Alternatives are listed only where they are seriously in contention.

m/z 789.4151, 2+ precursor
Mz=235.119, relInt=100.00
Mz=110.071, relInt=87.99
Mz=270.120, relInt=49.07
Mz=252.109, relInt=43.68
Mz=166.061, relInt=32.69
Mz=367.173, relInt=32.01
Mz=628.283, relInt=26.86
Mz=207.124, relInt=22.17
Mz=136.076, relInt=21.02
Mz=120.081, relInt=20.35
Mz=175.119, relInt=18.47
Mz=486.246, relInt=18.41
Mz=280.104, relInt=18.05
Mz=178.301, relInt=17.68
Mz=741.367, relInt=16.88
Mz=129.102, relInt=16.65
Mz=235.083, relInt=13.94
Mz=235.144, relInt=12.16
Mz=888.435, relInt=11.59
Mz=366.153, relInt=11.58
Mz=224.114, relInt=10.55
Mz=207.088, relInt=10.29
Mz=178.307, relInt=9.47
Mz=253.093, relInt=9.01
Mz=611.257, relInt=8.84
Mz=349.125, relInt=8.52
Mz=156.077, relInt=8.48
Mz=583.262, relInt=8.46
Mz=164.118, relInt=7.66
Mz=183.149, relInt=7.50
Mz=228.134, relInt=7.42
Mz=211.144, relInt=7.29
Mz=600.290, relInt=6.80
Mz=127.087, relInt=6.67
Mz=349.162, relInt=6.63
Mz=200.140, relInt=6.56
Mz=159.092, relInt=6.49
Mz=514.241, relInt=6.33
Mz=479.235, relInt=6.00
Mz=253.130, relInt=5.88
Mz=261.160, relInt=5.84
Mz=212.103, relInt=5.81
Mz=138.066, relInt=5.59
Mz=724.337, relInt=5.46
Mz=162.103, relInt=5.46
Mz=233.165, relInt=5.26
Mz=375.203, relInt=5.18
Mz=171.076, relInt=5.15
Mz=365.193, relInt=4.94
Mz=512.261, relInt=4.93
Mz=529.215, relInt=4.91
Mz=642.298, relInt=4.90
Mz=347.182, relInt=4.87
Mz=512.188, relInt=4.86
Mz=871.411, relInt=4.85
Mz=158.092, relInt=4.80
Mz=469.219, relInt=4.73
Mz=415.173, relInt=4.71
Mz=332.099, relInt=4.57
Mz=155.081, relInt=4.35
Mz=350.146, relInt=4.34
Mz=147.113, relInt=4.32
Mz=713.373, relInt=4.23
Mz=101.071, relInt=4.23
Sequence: VYNHNIFIPIPHN, high
Mods: none; Explained intensity: 51%; Backbone bonds with an ion: 6 of 12; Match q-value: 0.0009; Organism: Scylla paramamosain
Labelled peaks: imm H 110.071, imm F 120.081, imm Y 136.076, a2 235.144, y2-H2O 252.109, y2-NH3 253.093, y2 270.120, y3-H2O 349.162, y3-NH3 350.146, int HNI 365.193, int NHN 366.153, y3 367.173, int NIF 375.203, int YNH 415.173, int NHNI 479.235, a4 486.246, int HNIF 512.261, b4 514.241, int YNHN 529.215, a5 600.290, b5-NH3 611.257, b5 628.283, a6 713.373, b6-NH3 724.337, b6 741.367, b7-NH3 871.411, b7 888.435

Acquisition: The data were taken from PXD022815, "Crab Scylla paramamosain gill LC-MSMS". The specimen is from Scylla paramamosain. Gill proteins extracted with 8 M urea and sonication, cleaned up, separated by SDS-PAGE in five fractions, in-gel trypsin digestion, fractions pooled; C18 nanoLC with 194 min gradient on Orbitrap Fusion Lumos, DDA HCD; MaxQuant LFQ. Digestion was done with trypsin. Peptides were fragmented with HCD and the spectra were recorded on Orbitrap Fusion Lumos.